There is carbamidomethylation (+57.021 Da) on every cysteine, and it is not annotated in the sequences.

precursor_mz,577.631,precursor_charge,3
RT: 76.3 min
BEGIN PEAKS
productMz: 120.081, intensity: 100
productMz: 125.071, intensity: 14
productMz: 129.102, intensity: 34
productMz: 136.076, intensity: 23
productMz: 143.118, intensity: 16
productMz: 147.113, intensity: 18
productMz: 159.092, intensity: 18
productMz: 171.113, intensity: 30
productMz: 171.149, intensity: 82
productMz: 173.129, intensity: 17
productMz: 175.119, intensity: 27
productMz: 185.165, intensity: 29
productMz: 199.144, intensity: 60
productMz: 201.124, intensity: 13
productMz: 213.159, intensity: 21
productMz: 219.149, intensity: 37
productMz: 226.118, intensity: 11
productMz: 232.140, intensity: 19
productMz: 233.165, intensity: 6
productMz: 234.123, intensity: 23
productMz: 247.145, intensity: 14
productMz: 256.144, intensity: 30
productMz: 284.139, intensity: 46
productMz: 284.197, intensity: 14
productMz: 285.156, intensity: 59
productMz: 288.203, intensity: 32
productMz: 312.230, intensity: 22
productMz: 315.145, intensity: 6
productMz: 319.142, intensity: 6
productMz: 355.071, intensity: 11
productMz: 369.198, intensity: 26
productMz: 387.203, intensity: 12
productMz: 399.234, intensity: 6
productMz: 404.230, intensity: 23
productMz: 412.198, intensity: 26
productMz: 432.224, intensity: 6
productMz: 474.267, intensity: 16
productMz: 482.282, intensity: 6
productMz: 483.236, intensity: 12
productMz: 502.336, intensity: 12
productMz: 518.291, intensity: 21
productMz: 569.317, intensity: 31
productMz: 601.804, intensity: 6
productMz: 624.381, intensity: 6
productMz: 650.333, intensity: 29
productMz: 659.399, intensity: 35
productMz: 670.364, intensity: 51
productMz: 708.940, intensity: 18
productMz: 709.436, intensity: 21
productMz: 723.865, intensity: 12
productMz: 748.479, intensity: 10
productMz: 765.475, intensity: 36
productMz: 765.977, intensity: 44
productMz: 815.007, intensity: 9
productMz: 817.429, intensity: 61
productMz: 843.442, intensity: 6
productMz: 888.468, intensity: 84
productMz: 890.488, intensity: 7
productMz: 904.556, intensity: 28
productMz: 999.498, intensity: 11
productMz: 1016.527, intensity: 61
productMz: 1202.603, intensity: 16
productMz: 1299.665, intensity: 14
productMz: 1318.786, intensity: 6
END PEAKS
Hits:
* LGNFPWQAFTSIHGR - 99%
PTMs: none | Calculated monoisotopic mass: 1729.8689 Da | Explained intensity: 54% | Bond coverage: 13 of 14 | Residues the ladder does not order: L1-G2
Explained peaks: 120.081 (imm(F)) | 888.468 (y(8)+) | 1016.527 (y(9)+) | 817.429 (y(7)+) | 285.156 (b(3)+) | 670.364 (y(6)+) | 284.139 (PW internal) | 569.317 (y(5)+) | 256.144 (PW-CO internal) | 171.113 (b(2)+) | 650.333 (y(11)++) | 175.119 (y(1)+) | 369.198 (y(3)+) | 412.198 (PWQ internal) | 404.230 (a(4)+) | 232.140 (y(2)+) | 159.092 (imm(W)) | 173.129 (SI-CO internal) | 143.118 (a(2)+) | 1202.603 (y(10)+) | 1299.665 (y(11)+) | 201.124 (SI internal) | 483.236 (PWQA internal) | 723.865 (y(12)++) | 999.498 (y(9)-NH3+) | 482.282 (y(4)+) | 432.224 (b(4)+) | 601.804 (y(10)++) | 315.145 (WQ internal) | 319.142 (GNF internal)

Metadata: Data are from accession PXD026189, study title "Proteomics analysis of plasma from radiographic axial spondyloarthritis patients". Taxon: Homo sapiens. Sample conditions: material: depleted plasma; treatment: adalimumab; clinical group: axial spondyloarthritis, non-responder. The peptides result from digestion with trypsin. Data were collected on Q Exactive HF.